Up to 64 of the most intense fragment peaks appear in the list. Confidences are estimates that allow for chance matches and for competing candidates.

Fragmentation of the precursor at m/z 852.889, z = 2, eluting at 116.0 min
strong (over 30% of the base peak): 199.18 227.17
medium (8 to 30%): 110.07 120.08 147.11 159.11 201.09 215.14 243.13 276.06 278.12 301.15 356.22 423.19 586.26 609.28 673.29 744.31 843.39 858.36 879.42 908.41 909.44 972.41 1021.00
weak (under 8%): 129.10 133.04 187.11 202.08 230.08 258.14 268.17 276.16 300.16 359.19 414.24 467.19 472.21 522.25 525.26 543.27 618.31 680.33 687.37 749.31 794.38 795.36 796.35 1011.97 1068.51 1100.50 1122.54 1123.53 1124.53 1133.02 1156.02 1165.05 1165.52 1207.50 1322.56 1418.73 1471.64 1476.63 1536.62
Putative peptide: AEVSDVGNAILDGADC[Carbamidomethyl]V (confidence 75%)
Neutral mass: 1703.763 Da
Interpreted peaks: imm. C(cam) (133.04), b2 (201.09), y2 (278.12), b3 (300.16), y7 (749.31), b9 (843.39)

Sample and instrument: Digest: trypsin. Fragmentation used: HCD.